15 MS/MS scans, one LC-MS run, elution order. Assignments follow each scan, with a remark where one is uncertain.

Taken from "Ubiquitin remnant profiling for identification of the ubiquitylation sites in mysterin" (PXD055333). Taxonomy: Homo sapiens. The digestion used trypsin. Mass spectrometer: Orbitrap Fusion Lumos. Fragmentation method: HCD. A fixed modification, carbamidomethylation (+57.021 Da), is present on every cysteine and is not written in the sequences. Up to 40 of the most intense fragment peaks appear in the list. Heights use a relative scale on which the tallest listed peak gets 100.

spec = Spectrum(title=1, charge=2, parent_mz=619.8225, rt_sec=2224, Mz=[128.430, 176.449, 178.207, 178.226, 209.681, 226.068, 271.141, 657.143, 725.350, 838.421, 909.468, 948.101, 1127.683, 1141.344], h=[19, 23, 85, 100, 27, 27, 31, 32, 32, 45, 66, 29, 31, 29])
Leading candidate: SK[GG]ALTYDQAK
Match confidence: 0.90
Assignments:
mz,ion
909.47,y8
838.42,y7
725.35,y6

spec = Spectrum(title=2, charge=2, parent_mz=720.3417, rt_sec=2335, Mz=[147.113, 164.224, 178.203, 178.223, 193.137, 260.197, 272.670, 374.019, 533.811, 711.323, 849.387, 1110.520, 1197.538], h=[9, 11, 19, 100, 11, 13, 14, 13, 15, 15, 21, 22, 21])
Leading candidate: K[GG]SNFSNSADDIK
Match confidence: 0.90
Assignments:
mz,ion
849.39,y8
1197.54,y11
260.20,y2
147.11,y1

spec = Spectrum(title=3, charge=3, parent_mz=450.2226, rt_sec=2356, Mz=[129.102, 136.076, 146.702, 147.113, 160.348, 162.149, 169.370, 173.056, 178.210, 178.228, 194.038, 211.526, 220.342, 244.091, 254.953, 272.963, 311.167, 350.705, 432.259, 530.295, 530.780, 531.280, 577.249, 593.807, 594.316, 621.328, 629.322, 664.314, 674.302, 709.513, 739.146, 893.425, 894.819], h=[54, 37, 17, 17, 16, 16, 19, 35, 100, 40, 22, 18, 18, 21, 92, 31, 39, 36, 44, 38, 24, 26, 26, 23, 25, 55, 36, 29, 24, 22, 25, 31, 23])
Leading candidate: DGALVGTACK[GG]DK
Match confidence: 0.85
Assignments:
mz,ion
129.10,y1-H2O
173.06,b2
893.43,y7
664.31,y4
244.09,b3
147.11,y1

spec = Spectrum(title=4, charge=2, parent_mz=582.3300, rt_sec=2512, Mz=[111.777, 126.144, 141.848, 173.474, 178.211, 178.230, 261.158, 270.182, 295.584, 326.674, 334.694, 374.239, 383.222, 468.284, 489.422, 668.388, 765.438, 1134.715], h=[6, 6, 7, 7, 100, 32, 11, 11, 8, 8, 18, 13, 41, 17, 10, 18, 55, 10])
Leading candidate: VGLEPPPGK[GG]R
Match confidence: 0.90
Assignments:
mz,ion
765.44,y6
383.22,y6++
668.39,y5
334.69,y5++
270.18,b3

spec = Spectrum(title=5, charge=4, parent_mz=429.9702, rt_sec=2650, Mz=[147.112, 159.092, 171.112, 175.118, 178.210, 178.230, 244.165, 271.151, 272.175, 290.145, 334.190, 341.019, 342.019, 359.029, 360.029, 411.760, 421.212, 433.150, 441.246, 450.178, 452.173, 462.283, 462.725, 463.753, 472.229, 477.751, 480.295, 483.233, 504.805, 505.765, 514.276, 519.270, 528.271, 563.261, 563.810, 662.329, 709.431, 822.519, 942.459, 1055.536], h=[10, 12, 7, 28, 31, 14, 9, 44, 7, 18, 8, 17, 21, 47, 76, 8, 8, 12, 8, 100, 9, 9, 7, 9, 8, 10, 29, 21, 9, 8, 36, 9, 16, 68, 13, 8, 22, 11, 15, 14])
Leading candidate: TPK[GG]DKEEIVICDR
Match confidence: 0.70
Close rivals: TPKDK[GG]EEIVICDR (0.25)
Assignments (top candidate):
mz,ion
450.18,y3
563.26,y4
175.12,y1
290.15,y2
528.27,b8++
942.46,b7
1055.54,b8
433.15,y3-NH3
519.27,b8-H2O++
662.33,y5
441.25,b3
171.11,a2
462.73,b7-H2O++
Likely also present: RNPDTQWITKPVHK (4+), giving y1 147.11, b2 271.15, y4 480.30, b4 483.23, y6 709.43, y7 822.52

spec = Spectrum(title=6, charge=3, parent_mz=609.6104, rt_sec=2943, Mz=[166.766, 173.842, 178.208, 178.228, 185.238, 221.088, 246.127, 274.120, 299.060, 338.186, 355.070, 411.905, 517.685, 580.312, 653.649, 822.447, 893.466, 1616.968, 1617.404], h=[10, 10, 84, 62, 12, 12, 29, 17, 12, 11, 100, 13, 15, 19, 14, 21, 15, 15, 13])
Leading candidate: CIECNQEAK[GG]ELYR
Match confidence: 0.90
Assignments:
mz,ion
246.13,a2
822.45,y5
580.31,y4
274.12,b2
338.19,y2

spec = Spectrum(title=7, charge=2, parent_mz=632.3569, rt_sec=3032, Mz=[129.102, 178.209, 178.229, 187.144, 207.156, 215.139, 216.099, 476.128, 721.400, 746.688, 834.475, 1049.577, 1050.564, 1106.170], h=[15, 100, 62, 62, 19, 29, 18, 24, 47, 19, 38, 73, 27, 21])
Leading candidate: TISQLFAK[GG]NK
Match confidence: 0.85
Assignments:
mz,ion
1049.58,y8
187.14,a2
721.40,y5
834.48,y6
215.14,b2
216.10,int. SQ
129.10,y1-H2O

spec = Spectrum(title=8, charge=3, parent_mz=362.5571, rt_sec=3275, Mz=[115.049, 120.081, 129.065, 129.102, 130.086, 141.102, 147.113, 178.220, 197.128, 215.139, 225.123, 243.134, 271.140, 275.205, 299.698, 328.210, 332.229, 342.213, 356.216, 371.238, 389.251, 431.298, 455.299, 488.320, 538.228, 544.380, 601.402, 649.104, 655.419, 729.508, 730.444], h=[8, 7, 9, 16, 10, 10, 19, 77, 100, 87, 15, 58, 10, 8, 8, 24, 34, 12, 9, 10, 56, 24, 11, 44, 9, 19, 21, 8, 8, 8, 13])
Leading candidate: ELLEIVK[GG]K
Match confidence: 0.99
Assignments:
mz,ion
215.14,a2
243.13,b2
389.25,y2
488.32,y3
601.40,y4
147.11,y1
129.10,y1-H2O
225.12,b2-H2O
730.44,y5
342.21,int. VK[GG]
455.30,int. IVK[GG]
371.24,y2-H2O
130.09,y1-NH3
356.22,b3

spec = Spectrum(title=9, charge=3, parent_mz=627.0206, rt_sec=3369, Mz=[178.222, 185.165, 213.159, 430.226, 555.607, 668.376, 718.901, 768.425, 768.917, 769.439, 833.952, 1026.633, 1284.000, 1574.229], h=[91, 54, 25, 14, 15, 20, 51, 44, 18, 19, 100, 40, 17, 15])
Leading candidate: VIMVTGDHPITAK[GG]AIAK
Match confidence: 0.65
Close rivals: VIMVTGDHPITAKAIAK[GG] (0.20)
Assignments (top candidate):
mz,ion
833.95,y15++
185.17,a2
718.90,y13++
768.43,y14++
1026.63,y9
213.16,b2
668.38,y12++

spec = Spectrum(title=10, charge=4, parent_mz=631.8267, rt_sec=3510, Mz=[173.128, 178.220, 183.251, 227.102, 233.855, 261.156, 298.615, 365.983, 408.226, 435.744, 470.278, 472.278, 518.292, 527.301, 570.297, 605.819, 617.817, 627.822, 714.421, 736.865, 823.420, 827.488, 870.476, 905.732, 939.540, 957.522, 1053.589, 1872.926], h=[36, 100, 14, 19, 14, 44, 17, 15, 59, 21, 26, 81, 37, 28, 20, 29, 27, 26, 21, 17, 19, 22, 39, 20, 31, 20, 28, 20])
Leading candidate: KFLNEHLQEACTPELK[GG]PVEK
Match confidence: 0.90
Assignments:
mz,ion
472.28,y4
518.29,y8-H2O++
605.82,b10++
1053.59,y8
527.30,y8++
827.49,y6
714.42,y5
570.30,b9++

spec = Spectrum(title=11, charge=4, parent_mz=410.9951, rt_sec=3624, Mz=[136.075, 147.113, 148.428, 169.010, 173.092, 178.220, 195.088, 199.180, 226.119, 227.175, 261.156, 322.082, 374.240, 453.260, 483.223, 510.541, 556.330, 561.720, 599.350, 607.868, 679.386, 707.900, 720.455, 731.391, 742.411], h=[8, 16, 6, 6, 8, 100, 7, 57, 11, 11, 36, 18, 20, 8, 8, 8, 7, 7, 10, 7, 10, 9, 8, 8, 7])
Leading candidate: LLAEK[GG]LKEEVINK
Match confidence: 0.60
Close rivals: LLAEKLK[GG]EEVINK (0.40)
Assignments (top candidate):
mz,ion
199.18,a2
261.16,y2
374.24,y3
147.11,y1
227.18,b2
599.35,y9-NH3++
707.90,y11++
731.39,y6

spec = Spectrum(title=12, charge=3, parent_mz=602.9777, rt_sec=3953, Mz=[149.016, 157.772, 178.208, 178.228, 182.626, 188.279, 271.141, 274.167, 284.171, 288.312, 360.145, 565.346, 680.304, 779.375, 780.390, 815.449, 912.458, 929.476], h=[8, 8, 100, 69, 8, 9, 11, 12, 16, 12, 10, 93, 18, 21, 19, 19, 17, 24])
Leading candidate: [Gln->pyro-Glu]-QYYK[GG]VVNSYPLAHK
Match confidence: 0.90
Assignments:
mz,ion
565.35,y5
929.48,y8
779.38,b5
815.45,y7
680.30,b4
912.46,y8-NH3
284.17,y2

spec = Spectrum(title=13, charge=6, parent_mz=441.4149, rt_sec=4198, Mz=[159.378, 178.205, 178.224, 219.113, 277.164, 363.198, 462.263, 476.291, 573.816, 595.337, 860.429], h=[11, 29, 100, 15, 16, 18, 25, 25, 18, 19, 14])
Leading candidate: FALPTAHHTLGLPVGK[GG]HIYLSTR
Match confidence: 0.60
Assignments:
mz,ion
476.29,y4
462.26,y11+++
363.20,y3
573.82,b11++
219.11,b2

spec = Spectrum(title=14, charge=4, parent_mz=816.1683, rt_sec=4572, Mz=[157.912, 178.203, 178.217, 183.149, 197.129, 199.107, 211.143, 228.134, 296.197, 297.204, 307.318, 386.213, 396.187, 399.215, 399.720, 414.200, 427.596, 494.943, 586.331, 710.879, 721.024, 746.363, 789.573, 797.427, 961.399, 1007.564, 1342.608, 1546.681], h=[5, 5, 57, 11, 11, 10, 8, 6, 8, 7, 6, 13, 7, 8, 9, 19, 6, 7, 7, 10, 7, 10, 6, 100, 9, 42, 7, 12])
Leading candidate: VQEQMANCPK[GG]FVPVVPTSQPIPSNIPNR
Match confidence: 0.60
Assignments:
mz,ion
797.43,y7
1007.56,y9
414.20,int. PTSQ
386.21,y3
183.15,int. PI-CO
197.13,int. VP
199.11,int. PT
710.88,y13++
961.40,b8
399.22,y7++
296.20,int. VPV
211.14,int. PI
586.33,int. PK[GG]FV
228.13,b2

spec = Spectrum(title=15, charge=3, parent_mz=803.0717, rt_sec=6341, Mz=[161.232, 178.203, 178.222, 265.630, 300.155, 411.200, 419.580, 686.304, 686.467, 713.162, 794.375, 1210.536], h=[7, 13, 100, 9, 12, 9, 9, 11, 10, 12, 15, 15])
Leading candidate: DALVMAQILK[GG]DMGITEYEPR
Match confidence: 0.60
Assignments:
mz,ion
794.38,y6
1210.54,y10
300.16,b3